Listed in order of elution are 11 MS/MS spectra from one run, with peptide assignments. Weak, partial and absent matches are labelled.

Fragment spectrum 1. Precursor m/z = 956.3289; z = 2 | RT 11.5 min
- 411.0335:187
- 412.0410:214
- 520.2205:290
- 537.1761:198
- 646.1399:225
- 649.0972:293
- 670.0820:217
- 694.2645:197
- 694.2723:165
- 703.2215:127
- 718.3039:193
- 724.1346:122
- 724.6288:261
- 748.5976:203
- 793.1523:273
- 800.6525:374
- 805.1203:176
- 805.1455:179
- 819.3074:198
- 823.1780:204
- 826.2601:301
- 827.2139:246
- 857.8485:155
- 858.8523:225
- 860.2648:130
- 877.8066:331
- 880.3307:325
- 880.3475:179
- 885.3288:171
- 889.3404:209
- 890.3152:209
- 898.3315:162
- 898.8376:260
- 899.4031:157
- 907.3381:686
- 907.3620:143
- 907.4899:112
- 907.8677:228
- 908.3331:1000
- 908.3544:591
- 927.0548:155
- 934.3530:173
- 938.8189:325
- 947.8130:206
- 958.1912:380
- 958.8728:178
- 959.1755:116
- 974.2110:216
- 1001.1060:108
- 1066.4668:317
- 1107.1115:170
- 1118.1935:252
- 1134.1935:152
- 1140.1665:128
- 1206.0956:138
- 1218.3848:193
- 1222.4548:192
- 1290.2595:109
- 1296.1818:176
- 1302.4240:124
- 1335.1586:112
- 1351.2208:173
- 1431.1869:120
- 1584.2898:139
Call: YVDEENS[Phospho]DGETS[Phospho]NHR
Conf.: 0.65
Lower-ranked matches: YVDEENS[Phospho]DGET[Phospho]SNHR - 0.20
Protein's organism: Homo sapiens | Observed mass: 1910.643 Da
Matched peaks, assuming the first:
694.2645 → y5
703.2215 → y11 2+
819.3074 → b7-H3PO4
860.2648 → b14-H2O 2+
880.3307 → y7
907.3381 → p-H3PO4 2+
934.3530 → b8-H3PO4
947.8130 → p-NH3 2+
1218.3848 → b10
1302.4240 → b11-NH3

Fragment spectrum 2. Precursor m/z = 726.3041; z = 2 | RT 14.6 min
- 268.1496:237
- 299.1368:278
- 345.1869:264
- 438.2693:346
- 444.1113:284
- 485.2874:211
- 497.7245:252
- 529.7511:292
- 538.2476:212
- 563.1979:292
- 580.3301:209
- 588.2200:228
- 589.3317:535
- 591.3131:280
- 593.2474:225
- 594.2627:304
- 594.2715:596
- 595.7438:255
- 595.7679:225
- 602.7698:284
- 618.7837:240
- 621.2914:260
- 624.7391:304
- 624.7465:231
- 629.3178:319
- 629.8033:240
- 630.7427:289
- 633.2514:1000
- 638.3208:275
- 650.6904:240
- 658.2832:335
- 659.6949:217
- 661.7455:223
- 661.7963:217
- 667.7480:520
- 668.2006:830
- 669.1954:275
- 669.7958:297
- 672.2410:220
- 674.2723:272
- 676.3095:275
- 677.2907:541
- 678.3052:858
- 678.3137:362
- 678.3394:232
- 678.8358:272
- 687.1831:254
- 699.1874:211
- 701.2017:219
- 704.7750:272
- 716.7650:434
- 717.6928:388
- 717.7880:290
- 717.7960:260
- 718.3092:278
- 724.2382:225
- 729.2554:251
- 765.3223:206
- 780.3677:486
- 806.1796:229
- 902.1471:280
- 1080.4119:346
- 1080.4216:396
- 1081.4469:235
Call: SVGQGY[Phospho]SVGQSM[Oxidation]R
Conf.: 0.90
Formula: C55H91N18O24PS | Monoisotopic mass: 1450.5912 Da | Protein's organism: Homo sapiens | Observed mass: 1450.594 Da
Matched peaks:
345.1869 → y3-CH4SO
594.2627 → y5
595.7438 → y10-H2O 2+
624.7391 → y11-NH3 2+
633.2514 → y11 2+
672.2410 → b6
674.2723 → y12-NH3 2+
676.3095 → y6-NH3
717.7880 → p-NH3 2+
780.3677 → y7
1080.4216 → y9

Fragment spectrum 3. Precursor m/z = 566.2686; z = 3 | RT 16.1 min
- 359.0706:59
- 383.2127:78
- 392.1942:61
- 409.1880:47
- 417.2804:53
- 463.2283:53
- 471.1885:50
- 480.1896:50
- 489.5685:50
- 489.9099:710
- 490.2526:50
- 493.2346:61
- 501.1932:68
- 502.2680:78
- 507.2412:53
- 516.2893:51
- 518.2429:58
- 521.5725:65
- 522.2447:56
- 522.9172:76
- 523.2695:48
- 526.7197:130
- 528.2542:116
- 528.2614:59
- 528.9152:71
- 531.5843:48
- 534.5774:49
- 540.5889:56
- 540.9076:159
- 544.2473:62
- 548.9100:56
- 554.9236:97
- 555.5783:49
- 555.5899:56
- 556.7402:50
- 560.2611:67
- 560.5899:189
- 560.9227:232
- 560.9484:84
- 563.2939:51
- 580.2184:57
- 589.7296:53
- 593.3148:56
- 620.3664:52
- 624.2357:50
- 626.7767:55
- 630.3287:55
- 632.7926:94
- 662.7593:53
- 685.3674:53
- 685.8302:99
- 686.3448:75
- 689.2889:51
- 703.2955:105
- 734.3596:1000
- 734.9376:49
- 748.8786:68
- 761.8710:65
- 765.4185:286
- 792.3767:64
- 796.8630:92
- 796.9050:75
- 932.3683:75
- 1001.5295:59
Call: NDPY[Phospho]KPHPHDLVGK
Conf.: 0.60
Observed mass: 1695.784 Da
Matched peaks:
383.2127 → y7 2+
463.2283 → int PHDL
489.9099 → y12 3+
560.2611 → p-H2O 3+
560.5899 → p-NH3 3+
560.9227 → p-NH3 3+ isotope
685.8302 → y11 2+
689.2889 → b11-NH3 2+
703.2955 → int PY[Phospho]KPH
734.3596 → y12 2+
765.4185 → y7
932.3683 → b7

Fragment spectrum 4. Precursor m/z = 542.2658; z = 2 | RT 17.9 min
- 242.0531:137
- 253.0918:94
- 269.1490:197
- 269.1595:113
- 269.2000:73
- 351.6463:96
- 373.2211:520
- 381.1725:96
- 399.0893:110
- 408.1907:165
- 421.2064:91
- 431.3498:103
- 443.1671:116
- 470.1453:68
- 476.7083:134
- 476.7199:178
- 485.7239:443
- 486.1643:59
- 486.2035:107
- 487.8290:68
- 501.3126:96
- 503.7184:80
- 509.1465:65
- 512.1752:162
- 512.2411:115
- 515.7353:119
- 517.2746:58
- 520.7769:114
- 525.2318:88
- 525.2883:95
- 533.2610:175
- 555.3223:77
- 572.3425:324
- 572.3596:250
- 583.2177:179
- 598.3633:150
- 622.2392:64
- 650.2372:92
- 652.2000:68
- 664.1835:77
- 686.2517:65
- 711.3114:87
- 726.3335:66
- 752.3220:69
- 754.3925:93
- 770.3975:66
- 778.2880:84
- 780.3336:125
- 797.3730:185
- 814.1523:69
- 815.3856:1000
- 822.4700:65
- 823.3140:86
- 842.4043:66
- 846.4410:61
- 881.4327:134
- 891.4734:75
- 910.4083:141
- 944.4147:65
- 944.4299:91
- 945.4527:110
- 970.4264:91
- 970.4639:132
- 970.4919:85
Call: [Acetyl]-AKS[Phospho]SSLNVR
Conf.: 0.45
Lower-ranked matches: [Acetyl]-AKSS[Phospho]SLNVR - 0.25; [Acetyl]-AKSSS[Phospho]LNVR - 0.10
Observed mass: 1082.517 Da
Matched peaks, assuming the first:
501.3126 → y4
533.2610 → p-H2O 2+
583.2177 → b5
970.4639 → y8

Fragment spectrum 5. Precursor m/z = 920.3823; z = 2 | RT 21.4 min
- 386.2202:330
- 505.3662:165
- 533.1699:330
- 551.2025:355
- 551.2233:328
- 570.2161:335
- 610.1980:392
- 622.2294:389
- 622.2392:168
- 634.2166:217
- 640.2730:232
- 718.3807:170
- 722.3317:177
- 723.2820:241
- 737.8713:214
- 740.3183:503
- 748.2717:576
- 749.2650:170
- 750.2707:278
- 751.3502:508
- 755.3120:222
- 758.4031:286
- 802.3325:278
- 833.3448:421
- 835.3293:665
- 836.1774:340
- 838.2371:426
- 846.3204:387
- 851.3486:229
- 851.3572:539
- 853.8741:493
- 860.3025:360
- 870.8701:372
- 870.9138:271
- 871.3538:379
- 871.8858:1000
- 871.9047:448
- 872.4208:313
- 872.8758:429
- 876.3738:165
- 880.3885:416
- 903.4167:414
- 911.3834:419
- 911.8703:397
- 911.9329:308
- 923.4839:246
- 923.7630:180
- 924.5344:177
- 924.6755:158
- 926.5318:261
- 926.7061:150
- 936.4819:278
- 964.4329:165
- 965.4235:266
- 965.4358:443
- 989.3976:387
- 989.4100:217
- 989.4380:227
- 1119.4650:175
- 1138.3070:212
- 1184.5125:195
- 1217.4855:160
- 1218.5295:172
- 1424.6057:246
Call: LGHY[Phospho]ATQLQNTY[Phospho]DR
Conf.: 0.99
Formula: C73H112N22O30P2 | Monoisotopic mass: 1838.7390 Da | Protein's organism: Homo sapiens | Observed mass: 1838.750 Da
Matched peaks:
533.1699 → y3
551.2025 → b4
622.2392 → b5
634.2166 → y4
723.2820 → b6
748.2717 → y5
833.3448 → b7-H2O
835.3293 → y12 2+
851.3486 → b7
911.3834 → p-H2O 2+
911.8703 → p-NH3 2+
964.4329 → b8
989.4100 → y7
1218.5295 → y9

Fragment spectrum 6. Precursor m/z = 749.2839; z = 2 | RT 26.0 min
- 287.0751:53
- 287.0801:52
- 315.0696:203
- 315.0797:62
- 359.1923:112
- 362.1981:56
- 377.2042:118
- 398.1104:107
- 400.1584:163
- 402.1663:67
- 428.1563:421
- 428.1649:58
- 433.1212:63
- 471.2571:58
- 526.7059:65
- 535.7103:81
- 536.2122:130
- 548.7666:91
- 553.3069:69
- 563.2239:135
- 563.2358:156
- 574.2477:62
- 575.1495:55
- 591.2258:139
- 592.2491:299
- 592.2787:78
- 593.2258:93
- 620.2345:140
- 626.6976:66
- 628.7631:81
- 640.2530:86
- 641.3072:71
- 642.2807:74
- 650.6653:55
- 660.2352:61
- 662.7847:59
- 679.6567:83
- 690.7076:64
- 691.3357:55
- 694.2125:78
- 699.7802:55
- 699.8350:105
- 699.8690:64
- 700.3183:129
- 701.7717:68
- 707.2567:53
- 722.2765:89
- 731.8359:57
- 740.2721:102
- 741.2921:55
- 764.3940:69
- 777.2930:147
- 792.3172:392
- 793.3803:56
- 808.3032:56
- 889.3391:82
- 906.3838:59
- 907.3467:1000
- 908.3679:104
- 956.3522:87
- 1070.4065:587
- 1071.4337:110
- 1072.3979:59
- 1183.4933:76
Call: Y[Phospho]ALYDATY[Phospho]ETK
Conf.: 0.99
Formula: C62H90N12O27P2 | Monoisotopic mass: 1496.5514 Da | Observed mass: 1496.553 Da
Matched peaks:
287.0801 → a2
315.0696 → b2
359.1923 → y3-H2O
377.2042 → y3
400.1584 → a3
428.1563 → b3
526.7059 → y8-H2O 2+
535.7103 → y8 2+
563.2239 → a4
591.2258 → b4
592.2491 → y9 2+
620.2345 → y4
740.2721 → p-H2O 2+
777.2930 → b6
792.3172 → y6
889.3391 → y7-H2O
907.3467 → y7
1070.4065 → y8
1183.4933 → y9

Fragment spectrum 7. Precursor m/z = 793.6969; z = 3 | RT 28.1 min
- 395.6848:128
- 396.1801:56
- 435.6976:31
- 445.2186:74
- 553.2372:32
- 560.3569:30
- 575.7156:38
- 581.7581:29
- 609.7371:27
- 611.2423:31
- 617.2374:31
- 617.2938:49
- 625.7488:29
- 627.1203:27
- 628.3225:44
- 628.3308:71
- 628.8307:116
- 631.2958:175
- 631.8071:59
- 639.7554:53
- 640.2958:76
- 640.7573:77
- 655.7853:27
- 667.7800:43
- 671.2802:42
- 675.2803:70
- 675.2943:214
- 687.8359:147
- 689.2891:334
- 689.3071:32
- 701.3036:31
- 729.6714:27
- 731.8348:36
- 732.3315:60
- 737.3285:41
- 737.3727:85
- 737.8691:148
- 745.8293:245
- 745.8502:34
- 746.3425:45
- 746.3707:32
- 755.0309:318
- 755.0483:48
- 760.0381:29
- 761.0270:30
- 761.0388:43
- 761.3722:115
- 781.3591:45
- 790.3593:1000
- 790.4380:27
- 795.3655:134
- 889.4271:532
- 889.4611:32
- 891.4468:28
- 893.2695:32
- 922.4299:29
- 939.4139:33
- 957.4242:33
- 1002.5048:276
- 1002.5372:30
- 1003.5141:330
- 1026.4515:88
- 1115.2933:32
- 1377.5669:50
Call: NDHLTSTTSS[Phospho]PGVIVPESSENK
Conf.: 0.85
Formula: C95H156N27O42P | Monoisotopic mass: 2378.0639 Da | Protein's organism: Homo sapiens | Observed mass: 2378.069 Da
Matched peaks:
395.6848 → y7 2+
435.6976 → b8 2+
445.2186 → y8 2+
611.2423 → b11 2+
628.3308 → y12 2+
639.7554 → b12 2+
640.2958 → b13-H3PO4 2+
675.2943 → y6-H2O
689.2891 → b13 2+
745.8293 → b14 2+
746.3425 → y14-H2O 2+
746.3707 → b15-H3PO4 2+
761.0388 → p-H3PO4 3+
761.3722 → p-H3PO4 3+ isotope
790.3593 → y7
795.3655 → b15 2+
889.4271 → y8
939.4139 → b9-H2O
957.4242 → b9
1002.5048 → y9
1003.5141 → y9 isotope
1026.4515 → b10-H3PO4
1377.5669 → b13

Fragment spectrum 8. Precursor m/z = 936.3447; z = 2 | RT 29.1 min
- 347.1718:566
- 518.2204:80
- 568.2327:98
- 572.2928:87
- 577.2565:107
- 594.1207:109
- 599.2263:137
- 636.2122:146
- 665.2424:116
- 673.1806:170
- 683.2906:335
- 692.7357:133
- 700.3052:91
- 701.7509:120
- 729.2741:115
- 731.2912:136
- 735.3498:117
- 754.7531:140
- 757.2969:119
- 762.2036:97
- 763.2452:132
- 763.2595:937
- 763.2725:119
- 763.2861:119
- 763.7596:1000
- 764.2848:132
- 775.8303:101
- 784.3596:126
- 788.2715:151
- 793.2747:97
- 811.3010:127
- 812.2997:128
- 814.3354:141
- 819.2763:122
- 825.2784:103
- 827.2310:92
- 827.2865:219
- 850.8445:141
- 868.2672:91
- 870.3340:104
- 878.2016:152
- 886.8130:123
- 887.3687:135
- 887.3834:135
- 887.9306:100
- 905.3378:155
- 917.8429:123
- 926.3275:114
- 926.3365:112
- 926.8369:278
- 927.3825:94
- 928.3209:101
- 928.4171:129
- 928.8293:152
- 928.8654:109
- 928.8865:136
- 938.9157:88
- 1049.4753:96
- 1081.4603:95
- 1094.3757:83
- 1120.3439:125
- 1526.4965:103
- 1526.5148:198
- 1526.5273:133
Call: FAQPGS[Phospho]FEYEY[Phospho]AM[Oxidation]R
Conf.: 0.75
Lower-ranked matches: FAQPGS[Phospho]FEY[Phospho]EYAM[Oxidation]R - 0.05; FAQPGSFEY[Phospho]EY[Phospho]AM[Oxidation]R - 0.05
Protein's organism: Homo sapiens | Observed mass: 1870.675 Da
Matched peaks, assuming the first:
347.1718 → b3
636.2122 → y4
754.7531 → y11-NH3 2+
763.2595 → y11 2+
763.7596 → y11 2+ isotope
827.2865 → y12 2+
887.3687 → p-H3PO4 2+
926.3365 → b8-H2O
928.3209 → y6

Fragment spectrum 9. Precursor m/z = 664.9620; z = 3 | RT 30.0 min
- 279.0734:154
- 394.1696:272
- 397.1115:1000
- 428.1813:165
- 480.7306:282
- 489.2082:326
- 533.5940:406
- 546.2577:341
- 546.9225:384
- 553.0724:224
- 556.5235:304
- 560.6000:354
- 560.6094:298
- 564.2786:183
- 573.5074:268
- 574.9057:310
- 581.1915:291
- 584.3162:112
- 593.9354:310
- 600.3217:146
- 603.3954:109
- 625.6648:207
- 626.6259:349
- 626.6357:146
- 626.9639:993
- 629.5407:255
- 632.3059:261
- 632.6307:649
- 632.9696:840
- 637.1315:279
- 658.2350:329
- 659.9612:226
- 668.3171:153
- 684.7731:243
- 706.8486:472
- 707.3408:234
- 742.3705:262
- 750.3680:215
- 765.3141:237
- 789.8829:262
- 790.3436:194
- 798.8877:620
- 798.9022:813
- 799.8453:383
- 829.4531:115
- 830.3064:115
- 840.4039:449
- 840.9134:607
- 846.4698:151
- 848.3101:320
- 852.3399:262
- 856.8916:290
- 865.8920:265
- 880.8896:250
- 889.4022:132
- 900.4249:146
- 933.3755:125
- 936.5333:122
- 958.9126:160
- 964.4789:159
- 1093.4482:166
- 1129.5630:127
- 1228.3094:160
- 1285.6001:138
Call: SQT[Phospho]PSPSTLNIDHMEQK
Conf.: 0.60
Lower-ranked matches: SQTPS[Phospho]PSTLNIDHMEQK - 0.25
Protein's organism: Homo sapiens | Observed mass: 1991.864 Da
Matched peaks, assuming the first:
394.1696 → y6 2+
397.1115 → b3
564.2786 → y9 2+
581.1915 → b5
632.3059 → p-H3PO4 3+
706.8486 → y12 2+
750.3680 → y13 2+
789.8829 → y14-H2O 2+
798.8877 → y14 2+
840.4039 → y15-H3PO4 2+
848.3101 → b8-H2O
880.8896 → y15-NH3 2+
889.4022 → y15 2+
900.4249 → y7
1093.4482 → b10

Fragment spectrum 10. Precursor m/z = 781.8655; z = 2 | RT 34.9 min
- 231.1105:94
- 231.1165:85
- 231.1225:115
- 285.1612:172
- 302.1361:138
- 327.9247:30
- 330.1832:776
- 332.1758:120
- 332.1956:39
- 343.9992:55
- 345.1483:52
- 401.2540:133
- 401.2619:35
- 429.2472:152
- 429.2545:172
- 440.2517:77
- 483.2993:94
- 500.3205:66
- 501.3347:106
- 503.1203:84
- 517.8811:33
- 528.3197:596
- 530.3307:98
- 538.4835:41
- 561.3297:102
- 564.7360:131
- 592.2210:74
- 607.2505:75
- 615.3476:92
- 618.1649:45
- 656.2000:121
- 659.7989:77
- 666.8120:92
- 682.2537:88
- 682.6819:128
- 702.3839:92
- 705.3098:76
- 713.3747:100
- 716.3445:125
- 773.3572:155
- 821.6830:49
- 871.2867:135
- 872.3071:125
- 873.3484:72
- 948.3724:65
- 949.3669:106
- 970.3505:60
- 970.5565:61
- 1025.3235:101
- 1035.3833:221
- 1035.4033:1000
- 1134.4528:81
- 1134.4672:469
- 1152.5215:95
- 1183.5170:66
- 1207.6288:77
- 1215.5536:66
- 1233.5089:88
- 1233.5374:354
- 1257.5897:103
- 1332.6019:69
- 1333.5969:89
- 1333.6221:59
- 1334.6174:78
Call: MVVVVSDDY[Phospho]LQSK
Conf.: 0.98
Formula: C65H108N15O25PS | Monoisotopic mass: 1561.7099 Da | Protein's organism: Homo sapiens | Observed mass: 1561.716 Da
Matched peaks:
231.1165 → b2
302.1361 → int VSD
330.1832 → b3
429.2545 → b4
528.3197 → b5
615.3476 → b6
666.8120 → y11 2+
716.3445 → y12 2+
773.3572 → p-NH3 2+
948.3724 → y7
1035.4033 → y8
1134.4672 → y9
1183.5170 → b10-H2O
1233.5374 → y10
1332.6019 → y11
1333.5969 → y11 isotope

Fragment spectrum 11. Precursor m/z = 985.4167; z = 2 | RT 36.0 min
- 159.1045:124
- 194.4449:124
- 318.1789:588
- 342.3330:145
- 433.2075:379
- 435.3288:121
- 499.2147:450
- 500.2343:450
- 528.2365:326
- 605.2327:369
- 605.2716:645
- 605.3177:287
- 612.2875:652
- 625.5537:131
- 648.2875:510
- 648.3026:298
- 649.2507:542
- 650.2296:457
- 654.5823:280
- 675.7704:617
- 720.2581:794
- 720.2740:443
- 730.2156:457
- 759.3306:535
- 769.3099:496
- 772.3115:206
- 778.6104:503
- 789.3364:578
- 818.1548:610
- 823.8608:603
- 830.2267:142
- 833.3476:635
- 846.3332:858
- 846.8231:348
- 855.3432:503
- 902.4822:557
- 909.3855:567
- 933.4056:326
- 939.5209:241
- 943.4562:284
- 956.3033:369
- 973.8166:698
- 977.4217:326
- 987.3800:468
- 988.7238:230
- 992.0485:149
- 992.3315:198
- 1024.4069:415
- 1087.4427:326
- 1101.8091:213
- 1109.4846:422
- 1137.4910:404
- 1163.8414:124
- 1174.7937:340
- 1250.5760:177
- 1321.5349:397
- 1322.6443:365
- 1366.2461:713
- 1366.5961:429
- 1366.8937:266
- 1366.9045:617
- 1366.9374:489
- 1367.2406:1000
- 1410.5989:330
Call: FIGDQSC[Carbamidomethyl]TDILDTY[Phospho]NK
Conf.: 0.99
Formula: C81H125N20O33PS | Monoisotopic mass: 1968.8176 Da | Protein's organism: Homo sapiens | Observed mass: 1968.819 Da
Matched peaks:
318.1789 → b3
433.2075 → b4
605.2327 → y4
648.3026 → b6
720.2581 → y5
769.3099 → y12 2+
833.3476 → y6
846.3332 → y14-H2O 2+
846.8231 → y14-NH3 2+
855.3432 → y14 2+
909.3855 → b8
1024.4069 → b9
1137.4910 → b10
1250.5760 → b11

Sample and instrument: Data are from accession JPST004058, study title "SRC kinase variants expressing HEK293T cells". Sample source (organism): Homo sapiens. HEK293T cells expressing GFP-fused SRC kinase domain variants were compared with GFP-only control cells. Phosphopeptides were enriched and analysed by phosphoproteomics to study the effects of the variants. Sample conditions: strain: HEK293T; material: cell lysate; extract: TiO2 phosphopeptide enrichment. Digestion protease: trypsin.